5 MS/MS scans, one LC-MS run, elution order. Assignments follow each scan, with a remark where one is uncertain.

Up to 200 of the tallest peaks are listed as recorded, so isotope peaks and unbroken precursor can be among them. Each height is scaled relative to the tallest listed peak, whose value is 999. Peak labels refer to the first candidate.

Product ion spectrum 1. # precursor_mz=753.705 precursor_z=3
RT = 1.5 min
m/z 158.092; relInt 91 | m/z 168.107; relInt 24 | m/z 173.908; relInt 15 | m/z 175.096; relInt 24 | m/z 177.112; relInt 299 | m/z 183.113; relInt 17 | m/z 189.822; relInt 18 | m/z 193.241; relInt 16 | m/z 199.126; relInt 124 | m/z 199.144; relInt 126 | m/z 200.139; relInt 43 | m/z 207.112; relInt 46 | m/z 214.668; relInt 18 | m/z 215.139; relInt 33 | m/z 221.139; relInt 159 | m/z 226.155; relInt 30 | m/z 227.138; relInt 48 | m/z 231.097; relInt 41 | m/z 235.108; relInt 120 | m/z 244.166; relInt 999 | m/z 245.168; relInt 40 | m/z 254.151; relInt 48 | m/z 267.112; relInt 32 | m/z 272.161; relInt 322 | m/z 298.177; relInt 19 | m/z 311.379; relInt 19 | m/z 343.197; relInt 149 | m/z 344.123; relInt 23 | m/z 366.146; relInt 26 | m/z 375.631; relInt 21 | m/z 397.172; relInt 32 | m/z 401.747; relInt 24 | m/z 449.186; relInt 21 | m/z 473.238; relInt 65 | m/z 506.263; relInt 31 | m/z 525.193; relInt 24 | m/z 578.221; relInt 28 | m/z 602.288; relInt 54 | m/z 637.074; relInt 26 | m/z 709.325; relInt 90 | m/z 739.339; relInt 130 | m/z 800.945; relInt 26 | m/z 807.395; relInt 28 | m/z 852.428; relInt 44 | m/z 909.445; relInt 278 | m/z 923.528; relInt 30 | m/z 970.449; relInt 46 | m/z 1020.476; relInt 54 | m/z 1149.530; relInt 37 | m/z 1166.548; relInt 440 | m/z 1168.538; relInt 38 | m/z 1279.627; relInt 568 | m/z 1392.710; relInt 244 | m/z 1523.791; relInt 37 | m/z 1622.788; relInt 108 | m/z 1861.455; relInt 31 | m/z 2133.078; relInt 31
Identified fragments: 473.238 is y3 +YYK | 602.288 is y4 +E | 739.339 is y5 +H | 852.428 is y6 +I | 909.445 is y7 +G | 1166.548 is y9 +EQ | 1279.627 is y10 +I | 1392.710 is y11 +L | 1622.788 is y13 +TE | 272.161 is b2 +[+57.0215]-TL | 343.197 is b3 +A | 506.263 is b4 +Y | 1020.476 is y8-17 | 1149.530 is y9-17 | 254.151 is b2-18 | 244.166 is a2 | 207.112 is int. AY-28 | 231.097 is int. TE | 235.108 is int. AY | 366.146 is int. AYM | 245.168 is a2 isotope
Best hit: [+57.0215]-TLAYMTELIEQGIHEYYK (doubtful); else [+57.0215]-TLAYMTEIIEQGIHEYYK (doubtful)
These differ only by I and L, which have the same mass.

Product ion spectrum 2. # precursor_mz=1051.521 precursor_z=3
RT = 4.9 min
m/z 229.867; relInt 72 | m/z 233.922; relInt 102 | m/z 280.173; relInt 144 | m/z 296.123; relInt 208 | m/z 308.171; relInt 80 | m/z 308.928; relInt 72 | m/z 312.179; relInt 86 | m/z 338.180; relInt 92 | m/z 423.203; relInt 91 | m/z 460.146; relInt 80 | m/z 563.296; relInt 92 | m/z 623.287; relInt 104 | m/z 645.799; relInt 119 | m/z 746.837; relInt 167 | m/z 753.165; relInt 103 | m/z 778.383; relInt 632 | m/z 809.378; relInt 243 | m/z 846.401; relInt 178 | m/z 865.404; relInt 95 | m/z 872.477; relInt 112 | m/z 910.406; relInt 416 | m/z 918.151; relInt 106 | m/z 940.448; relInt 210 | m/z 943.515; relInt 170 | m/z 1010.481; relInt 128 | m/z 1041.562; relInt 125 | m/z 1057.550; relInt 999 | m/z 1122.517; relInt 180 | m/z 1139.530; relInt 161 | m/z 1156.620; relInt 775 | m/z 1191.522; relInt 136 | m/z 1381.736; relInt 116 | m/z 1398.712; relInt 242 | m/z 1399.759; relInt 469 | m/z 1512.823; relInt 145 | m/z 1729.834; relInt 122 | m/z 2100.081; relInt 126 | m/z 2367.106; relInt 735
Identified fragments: 312.179 is y2 +HR | 872.477 is y7 | 943.515 is y8 +A | 1057.550 is y9 +N | 1156.620 is y10 +V | 308.171 is b2 +[+57.0215]-HI | 423.203 is b3 +D | 778.383 is b6 +NQI | 865.404 is b7 +S | 1122.517 is b9 +QE | 1381.736 is y12-17 | 1191.522 is b10-18 | 645.799 is b11-18^2+ | 746.837 is b13-18^2+ | 280.173 is a2
Best hit: [+57.0215]-HIDNQISQESVDSMIEIVNANFSLVHR (doubtful); else H[+57.0215]IDNQISQESVDSMIEIVNANFSLVHR (doubtful)
These differ only in where the modification sits.

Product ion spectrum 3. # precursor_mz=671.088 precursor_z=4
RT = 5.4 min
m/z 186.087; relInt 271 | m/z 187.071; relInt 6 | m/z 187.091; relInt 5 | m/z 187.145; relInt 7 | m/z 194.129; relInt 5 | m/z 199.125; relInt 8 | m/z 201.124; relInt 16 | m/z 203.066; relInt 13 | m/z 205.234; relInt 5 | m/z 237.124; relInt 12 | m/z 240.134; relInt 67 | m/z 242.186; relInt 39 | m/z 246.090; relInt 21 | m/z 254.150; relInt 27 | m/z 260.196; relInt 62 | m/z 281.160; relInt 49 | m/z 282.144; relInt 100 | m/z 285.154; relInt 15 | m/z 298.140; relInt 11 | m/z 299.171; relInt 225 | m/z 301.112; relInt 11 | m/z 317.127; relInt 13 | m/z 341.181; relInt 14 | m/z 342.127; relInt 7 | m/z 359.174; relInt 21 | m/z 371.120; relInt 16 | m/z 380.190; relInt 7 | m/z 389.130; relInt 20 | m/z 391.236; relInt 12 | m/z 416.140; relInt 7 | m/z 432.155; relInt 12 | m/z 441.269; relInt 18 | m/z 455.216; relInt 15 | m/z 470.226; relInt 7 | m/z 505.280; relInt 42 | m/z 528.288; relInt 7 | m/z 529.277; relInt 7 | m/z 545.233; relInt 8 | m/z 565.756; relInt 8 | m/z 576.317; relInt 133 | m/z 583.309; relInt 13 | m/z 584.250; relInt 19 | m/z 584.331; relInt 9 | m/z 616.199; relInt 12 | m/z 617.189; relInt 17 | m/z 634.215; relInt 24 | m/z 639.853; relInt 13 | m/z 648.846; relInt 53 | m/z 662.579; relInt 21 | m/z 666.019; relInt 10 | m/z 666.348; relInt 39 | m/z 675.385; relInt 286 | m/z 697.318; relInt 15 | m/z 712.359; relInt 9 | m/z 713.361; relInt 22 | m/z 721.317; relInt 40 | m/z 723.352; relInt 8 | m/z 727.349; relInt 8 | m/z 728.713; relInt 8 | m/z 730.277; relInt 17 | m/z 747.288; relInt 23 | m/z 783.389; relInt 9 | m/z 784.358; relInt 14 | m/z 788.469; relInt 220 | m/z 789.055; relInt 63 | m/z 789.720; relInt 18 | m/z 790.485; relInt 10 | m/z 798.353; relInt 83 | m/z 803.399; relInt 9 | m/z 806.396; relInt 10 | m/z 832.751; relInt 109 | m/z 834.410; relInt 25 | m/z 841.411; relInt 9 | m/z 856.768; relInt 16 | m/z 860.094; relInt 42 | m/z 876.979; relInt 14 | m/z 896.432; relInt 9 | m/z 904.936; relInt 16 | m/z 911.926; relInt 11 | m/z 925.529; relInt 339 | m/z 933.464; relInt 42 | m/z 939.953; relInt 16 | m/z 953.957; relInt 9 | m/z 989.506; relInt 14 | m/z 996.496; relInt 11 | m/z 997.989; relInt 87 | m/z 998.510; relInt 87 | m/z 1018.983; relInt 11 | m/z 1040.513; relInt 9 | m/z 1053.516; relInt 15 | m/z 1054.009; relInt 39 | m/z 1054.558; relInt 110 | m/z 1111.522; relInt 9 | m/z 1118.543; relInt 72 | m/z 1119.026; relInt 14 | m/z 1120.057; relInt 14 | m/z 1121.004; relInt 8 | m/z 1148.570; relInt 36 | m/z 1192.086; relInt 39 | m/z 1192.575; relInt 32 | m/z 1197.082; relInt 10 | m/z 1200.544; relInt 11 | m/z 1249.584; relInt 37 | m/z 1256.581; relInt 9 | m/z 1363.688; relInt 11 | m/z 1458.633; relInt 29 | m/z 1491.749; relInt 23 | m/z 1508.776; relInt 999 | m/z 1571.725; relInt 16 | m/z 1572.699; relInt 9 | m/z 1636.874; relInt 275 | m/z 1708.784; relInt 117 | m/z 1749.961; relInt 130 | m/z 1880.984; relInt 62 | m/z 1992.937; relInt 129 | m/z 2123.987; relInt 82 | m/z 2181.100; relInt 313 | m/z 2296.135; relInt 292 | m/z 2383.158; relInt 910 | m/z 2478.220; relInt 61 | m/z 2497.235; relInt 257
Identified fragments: no ion series assigned
Best hit: not identified

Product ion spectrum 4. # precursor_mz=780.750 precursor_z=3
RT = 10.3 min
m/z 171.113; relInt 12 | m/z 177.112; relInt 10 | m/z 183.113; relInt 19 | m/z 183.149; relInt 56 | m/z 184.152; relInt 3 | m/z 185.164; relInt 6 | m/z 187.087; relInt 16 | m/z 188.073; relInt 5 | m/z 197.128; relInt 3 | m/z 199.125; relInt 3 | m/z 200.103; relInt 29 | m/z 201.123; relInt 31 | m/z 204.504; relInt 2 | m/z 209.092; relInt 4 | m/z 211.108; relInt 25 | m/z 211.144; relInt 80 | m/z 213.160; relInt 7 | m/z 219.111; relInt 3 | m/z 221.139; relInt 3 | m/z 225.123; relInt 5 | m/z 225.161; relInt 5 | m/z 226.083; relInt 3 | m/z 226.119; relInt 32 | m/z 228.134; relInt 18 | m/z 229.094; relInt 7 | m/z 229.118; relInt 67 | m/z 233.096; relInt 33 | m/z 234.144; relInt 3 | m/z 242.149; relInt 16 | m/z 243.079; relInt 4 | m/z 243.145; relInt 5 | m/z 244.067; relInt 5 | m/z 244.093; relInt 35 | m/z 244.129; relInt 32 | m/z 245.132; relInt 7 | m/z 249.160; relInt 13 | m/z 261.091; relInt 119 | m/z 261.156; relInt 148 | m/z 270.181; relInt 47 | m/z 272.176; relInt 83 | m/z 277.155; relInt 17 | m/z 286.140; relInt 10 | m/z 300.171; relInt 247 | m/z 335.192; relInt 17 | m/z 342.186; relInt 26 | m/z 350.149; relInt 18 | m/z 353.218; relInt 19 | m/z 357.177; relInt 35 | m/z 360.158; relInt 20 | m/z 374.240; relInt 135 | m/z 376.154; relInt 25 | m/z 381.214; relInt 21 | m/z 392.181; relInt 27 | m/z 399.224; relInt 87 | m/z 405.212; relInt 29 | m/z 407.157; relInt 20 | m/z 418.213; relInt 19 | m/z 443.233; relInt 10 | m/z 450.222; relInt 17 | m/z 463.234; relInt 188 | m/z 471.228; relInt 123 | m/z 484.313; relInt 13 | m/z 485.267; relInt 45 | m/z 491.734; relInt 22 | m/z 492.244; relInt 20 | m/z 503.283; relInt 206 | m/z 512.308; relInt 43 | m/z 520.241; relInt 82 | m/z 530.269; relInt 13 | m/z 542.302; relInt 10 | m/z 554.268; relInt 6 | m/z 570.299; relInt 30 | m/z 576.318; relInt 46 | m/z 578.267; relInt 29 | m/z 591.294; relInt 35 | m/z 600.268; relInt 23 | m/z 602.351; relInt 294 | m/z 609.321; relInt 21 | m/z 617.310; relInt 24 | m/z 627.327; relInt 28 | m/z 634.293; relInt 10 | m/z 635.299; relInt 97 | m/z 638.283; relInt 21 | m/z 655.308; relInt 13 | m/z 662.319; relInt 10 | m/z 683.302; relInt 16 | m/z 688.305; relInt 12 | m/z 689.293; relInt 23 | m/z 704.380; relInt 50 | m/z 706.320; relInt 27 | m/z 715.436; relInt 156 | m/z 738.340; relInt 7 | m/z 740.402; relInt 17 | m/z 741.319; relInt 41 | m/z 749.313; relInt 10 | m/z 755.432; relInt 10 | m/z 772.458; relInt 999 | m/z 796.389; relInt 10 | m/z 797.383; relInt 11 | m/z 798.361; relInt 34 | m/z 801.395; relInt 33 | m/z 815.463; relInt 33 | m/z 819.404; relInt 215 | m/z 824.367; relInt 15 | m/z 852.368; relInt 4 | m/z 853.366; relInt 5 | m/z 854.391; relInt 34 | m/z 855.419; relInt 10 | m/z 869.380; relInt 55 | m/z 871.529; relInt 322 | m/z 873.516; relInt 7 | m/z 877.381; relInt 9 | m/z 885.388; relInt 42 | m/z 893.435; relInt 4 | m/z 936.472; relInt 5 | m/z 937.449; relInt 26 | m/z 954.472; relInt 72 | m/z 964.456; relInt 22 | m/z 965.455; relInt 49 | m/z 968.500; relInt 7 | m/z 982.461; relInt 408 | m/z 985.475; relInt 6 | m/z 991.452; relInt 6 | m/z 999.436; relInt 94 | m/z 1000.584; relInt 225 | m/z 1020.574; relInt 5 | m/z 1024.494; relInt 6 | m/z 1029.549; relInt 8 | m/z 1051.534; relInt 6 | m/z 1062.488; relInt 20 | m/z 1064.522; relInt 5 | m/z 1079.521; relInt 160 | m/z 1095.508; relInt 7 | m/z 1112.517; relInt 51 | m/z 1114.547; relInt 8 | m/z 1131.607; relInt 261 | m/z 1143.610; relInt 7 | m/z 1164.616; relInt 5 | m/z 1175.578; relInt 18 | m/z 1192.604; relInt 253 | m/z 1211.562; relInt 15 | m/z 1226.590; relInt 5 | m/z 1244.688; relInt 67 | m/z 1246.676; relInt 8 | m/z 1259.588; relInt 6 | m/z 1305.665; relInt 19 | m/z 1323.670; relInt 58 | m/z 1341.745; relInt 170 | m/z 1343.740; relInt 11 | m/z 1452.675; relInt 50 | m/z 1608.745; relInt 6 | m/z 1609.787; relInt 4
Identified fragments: 261.156 is y2 +NK | 374.240 is y3 +L | 503.283 is y4 +E | 602.351 is y5 +V | 715.436 is y6 +I | 772.458 is y7 +G | 871.529 is y8 +V | 300.171 is b2 +IW | 463.234 is b3 +Y | 576.318 is b4 +L | 243.145 is y2-18 | 244.129 is y2-17 | 485.267 is y4-18 | 755.432 is y7-17 | 272.176 is a2 | 171.113 is int. GI | 183.149 is int. PL-28 | 185.164 is int. IV-28 | 201.123 is int. EV-28 | 211.108 is int. EV-18 | 211.144 is int. PL | 213.160 is int. IV | 228.134 is int. LN | 229.118 is int. EV | 249.160 is int. YL-28 | 270.181 is int. VGI | 277.155 is int. YL | 286.140 is int. EVG | 350.149 is int. WY | 357.177 is int. ELN | 376.154 is int. M[+15.9949]EV | 399.224 is int. EVGI | 184.152 is int. PL-28 isotope | 245.132 is y2-17 isotope
Best hit: IWYLKDYPLM[+15.9949]EVGIVELNK via the M+1 peak (tentative); else IWYLKDYP[+15.9949]LMEVGIVELNK via the M+1 peak (tentative)
These differ only in where the modification sits.

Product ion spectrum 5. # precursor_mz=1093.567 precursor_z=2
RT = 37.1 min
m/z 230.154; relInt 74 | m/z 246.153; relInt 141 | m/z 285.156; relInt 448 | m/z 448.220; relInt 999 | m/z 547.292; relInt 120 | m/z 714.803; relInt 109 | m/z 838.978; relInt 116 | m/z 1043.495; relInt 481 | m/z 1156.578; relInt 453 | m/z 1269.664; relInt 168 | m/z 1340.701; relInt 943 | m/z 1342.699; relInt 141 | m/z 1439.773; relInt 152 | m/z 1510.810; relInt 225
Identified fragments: 246.153 is y2 +AR | 1043.495 is y9 | 1156.578 is y10 +I | 1269.664 is y11 +L | 1340.701 is y12 +A | 1439.773 is y13 +V | 1510.810 is y14 +A | 285.156 is b2 +[+57.0215]-LN | 448.220 is b3 +Y | 547.292 is b4 +V
Best hit: [+57.0215]-LNYVEAVALISAHIMEEAR (leaning)

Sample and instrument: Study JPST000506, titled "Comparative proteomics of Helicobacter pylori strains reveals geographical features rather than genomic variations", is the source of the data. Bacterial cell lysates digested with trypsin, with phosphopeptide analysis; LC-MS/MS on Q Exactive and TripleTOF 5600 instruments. Experimental condition: organism: Helicobacter pylori. Proteins were digested with trypsin.